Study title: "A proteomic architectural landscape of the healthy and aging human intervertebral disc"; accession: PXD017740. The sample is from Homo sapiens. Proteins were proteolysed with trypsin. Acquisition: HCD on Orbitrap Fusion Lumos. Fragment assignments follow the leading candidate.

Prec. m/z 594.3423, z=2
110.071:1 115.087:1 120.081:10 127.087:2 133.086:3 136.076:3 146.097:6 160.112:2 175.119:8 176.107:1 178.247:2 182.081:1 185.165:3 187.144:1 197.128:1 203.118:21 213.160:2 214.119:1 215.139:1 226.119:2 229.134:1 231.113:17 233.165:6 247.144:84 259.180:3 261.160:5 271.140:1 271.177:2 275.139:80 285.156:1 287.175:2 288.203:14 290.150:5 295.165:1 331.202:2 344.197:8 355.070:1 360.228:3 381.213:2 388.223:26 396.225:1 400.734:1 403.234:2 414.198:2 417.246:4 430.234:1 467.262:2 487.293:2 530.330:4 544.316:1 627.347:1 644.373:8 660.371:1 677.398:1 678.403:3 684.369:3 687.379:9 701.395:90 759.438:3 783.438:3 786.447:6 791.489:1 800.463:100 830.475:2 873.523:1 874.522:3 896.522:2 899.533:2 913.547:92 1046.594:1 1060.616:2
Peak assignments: y1 +R 175.12 | y2 +I 288.20 | y3 +E 417.25 | y4 +L 530.33 | y5 +N 644.37 | y6 +G 701.40 | y7 +V 800.46 | y7++ 400.73 | y8 +L 913.55 | y9 +F 1060.62 | b2 +(+26)-TF 275.14 | b3 +L 388.22 | b4 +V 487.29 | b5 +G 544.32 | y2-NH3 271.18 | y5-NH3 627.35 | y6-NH3 684.37 | y7-NH3 783.44 | y8-NH3 896.52 | a2 247.14 | a3 360.23 | int(LV-CO) 185.17 | int(LV) 213.16 | int(FL-CO) 233.17 | int(FL) 261.16 | int(VGN) 271.14 | int(GNL) 285.16 | int(GNLE) 414.20 | F immonium 120.08
First choice: (+26)-TFLVGNLEIR (highly likely, 85%)
Modifications: an acetaldehyde adduct on the N-terminus | Theoretical neutral mass: 1186.6710 Da | Matched intensity: 81% | Cleavages seen: 9 of 9 | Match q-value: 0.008 | From protein: Cartilage intermediate layer protein 1 (CILP, O75339) | Protein's organism: Homo sapiens | Measured neutral mass: 1186.670 Da